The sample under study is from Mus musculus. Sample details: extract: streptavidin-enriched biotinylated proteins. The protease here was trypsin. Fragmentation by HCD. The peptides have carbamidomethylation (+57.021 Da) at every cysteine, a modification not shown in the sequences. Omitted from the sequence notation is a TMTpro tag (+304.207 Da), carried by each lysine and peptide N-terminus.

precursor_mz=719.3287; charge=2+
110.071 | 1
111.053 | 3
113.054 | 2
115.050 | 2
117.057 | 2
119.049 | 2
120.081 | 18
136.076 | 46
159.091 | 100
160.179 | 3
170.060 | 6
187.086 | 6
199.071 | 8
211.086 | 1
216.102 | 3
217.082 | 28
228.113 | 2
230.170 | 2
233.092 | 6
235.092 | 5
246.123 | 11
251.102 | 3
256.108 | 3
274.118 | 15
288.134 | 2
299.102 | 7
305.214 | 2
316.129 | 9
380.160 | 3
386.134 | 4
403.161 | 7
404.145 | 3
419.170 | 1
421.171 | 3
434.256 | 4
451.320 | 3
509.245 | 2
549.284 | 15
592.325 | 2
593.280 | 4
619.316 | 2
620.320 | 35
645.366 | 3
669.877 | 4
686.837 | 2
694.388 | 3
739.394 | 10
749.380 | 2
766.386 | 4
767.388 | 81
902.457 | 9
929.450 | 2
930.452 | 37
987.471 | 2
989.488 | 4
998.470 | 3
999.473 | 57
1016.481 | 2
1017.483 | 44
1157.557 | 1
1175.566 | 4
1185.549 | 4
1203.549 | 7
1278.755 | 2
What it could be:
1. EDAFYSWES (near certain, 99%)
Modifications: only the fixed ones; Formula: C60[13C]7H89N11[15N]2O22; Monoisotopic mass: 1436.6421 Da; Mass error: +0.5 ppm; Share of listed intensity explained: 84%; Bonds covered: 7 of 8; Organism: Mus musculus; Precursor neutral mass: 1436.643 Da; Cleavage: one end was not made by the enzyme
Annotation: 120.08 F immonium, 136.08 Y immonium, 159.09 W immonium, 217.08 y2-H2O, 233.09 int. YS-H2O, 235.09 y2, 246.12 int. SW-CO, 251.10 int. YS, 256.11 int. SW-H2O, 274.12 int. SW, 288.13 int. WE-CO, 305.21 intact tag, 316.13 int. WE, 403.16 y3-H2O, 421.17 y3, 434.26 b1, 549.28 b2, 592.33 a3, 620.32 b3, 739.39 a4, 749.38 b4-H2O, 767.39 b4, 902.46 a5, 930.45 b5, 989.49 a6, 999.47 b6-H2O, 1017.48 b6, 1185.55 b7-H2O